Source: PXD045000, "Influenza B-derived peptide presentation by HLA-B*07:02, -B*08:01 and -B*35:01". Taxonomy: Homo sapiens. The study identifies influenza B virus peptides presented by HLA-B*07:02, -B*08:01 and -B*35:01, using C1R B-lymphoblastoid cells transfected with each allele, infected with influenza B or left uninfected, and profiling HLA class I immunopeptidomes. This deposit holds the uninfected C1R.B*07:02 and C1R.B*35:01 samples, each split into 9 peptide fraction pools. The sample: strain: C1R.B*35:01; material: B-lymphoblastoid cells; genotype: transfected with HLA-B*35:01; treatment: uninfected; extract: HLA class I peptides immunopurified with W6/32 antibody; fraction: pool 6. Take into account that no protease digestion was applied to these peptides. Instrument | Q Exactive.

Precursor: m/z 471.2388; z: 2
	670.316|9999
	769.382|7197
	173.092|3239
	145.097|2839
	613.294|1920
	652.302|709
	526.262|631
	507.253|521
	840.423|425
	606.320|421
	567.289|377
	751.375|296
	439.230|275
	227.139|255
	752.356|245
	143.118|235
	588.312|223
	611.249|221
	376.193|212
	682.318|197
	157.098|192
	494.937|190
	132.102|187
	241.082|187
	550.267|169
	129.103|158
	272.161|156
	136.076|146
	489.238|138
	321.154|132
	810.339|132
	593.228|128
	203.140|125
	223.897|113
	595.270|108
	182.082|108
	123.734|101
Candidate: TAVGSSTRY (high)
Elemental formula: C39H64N12O15 | Calculated monoisotopic mass: 940.4614 Da | Precursor error: +1.7 ppm | Species: Homo sapiens | Measured neutral mass: 940.463 Da | Residues the ladder does not order: T7-R8
Peak labels: int VG-CO at 129.103, Y immonium at 136.076, a2 at 145.097, int VG at 157.098, b2 at 173.092, y1 at 182.082, b3 at 272.161, y2-NH3 at 321.154, y7-H2O²⁺ at 376.193, y3 at 439.230, y4 at 526.262, y5 at 613.294, y6-H2O at 652.302, y6 at 670.316, y7-H2O at 751.375, y7-NH3 at 752.356, y7 at 769.382, y8 at 840.423